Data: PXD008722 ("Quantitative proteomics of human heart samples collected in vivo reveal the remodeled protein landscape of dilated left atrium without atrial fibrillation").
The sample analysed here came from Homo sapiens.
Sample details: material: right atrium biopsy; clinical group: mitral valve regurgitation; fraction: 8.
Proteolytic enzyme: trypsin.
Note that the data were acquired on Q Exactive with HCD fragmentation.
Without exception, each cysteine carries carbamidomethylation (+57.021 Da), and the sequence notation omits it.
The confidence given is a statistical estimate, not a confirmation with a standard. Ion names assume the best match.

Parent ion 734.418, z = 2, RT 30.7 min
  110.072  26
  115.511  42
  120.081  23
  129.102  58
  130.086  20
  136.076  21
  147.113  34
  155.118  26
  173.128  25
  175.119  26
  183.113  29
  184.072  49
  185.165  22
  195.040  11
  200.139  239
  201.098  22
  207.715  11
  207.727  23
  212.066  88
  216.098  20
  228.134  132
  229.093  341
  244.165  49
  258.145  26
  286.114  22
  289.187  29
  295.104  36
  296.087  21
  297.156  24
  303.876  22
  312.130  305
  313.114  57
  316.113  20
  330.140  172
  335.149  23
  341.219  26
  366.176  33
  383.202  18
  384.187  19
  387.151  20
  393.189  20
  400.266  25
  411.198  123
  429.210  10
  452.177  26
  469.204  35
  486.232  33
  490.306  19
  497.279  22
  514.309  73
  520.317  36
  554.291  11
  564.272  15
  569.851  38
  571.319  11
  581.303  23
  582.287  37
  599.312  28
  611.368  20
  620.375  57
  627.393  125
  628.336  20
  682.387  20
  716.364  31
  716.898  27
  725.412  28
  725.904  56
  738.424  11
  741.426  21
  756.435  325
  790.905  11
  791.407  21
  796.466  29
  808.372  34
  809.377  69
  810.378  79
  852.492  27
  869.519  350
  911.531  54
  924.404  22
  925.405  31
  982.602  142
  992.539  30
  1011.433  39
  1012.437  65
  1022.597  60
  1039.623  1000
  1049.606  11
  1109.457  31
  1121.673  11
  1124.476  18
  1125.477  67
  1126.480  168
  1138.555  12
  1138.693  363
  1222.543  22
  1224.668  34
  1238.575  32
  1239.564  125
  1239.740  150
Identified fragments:
| m/z | ion |
|---|---|
| 1039.623 | y9 |
| 1138.693 | y10 |
| 869.519 | y7 |
| 229.093 | b2 |
| 756.435 | y6 |
| 312.130 | b3-H2O |
| 200.139 | int. LN-CO |
| 330.140 | b3 |
| 1239.740 | y11 |
| 982.602 | y8 |
| 228.134 | int. LN |
| 627.393 | y5 |
| 411.198 | b4-H2O |
| 212.066 | b2-NH3 |
| 514.309 | y4 |
| 1022.597 | y9-NH3 |
| 129.102 | y1-H2O |
| 620.375 | y11^2 |
| 313.114 | b3-NH3 |
| 725.904 | prec-NH3^2 |
| 244.165 | y2 |
| 569.851 | y10^2 |
| 582.287 | b6-NH3 |
| 520.317 | y9^2 |
| 469.204 | b5-NH3 |
| 1224.668 | b11 |
| 147.113 | y1 |
| 486.232 | b5 |
| 599.312 | b6 |
| 725.412 | prec-H2O^2 |
| 852.492 | y7-NH3 |
| 258.145 | int. TVG |
| 400.266 | y3 |
| 581.303 | b6-H2O |
| 201.098 | a2 |
| 497.279 | y4-NH3 |
| 216.098 | int. NT |
| 130.086 | y1-NH3 |
| 611.368 | y11-H2O^2 |
| 571.319 | a6 |
| 1121.673 | y10-NH3 |
| 429.210 | b4 |
Assignment: NNTVGLIQ(deam)LNRPK (high, 99%)
Chemical formula: C63H110N20O20
Calculated monoisotopic mass: 1466.8205 Da
Bonds covered: 11 of 12
Taxon: Homo sapiens
Neutral mass: 1466.821 Da
Stretches of unproven order: none